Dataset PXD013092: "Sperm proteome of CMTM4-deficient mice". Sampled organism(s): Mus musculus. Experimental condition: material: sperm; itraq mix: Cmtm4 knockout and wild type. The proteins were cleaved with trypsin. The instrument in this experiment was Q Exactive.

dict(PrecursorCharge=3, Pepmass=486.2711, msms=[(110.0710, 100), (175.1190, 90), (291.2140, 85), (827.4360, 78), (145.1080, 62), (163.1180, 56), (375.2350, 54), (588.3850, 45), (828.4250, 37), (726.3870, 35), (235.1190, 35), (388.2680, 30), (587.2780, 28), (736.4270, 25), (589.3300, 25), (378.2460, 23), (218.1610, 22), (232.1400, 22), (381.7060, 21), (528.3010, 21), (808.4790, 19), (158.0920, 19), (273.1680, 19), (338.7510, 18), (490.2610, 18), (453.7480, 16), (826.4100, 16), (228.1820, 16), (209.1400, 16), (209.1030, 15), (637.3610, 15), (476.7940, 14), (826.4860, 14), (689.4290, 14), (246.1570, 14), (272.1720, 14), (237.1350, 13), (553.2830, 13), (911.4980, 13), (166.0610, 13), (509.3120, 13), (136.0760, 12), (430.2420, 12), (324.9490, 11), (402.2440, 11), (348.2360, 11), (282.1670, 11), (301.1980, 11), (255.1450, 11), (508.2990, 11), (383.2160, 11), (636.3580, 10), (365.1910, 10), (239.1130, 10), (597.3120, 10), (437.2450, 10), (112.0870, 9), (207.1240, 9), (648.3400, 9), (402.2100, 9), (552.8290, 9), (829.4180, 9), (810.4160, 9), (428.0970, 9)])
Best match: (itraq4)-QEPVK(itraq4)PEEGR
Chance of being right: 99%
Close rivals: none close
Modifications: an iTRAQ 4-plex tag on the N-terminus and an iTRAQ 4-plex tag on K5
Elemental formula: C57[13C]6H105N17[15N]2O20
Matched intensity: 20%
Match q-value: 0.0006
Protein's organism: Mus musculus
Precursor neutral mass: 1455.791 Da
Peak identities: 112.09 immonium R-NH3, 145.11 tag ion, 158.09 y1-NH3, 175.12 y1, 232.14 y2, 273.17 b1, 402.21 b2, 430.24 y6^2, 528.30 y8^2, 587.28 y5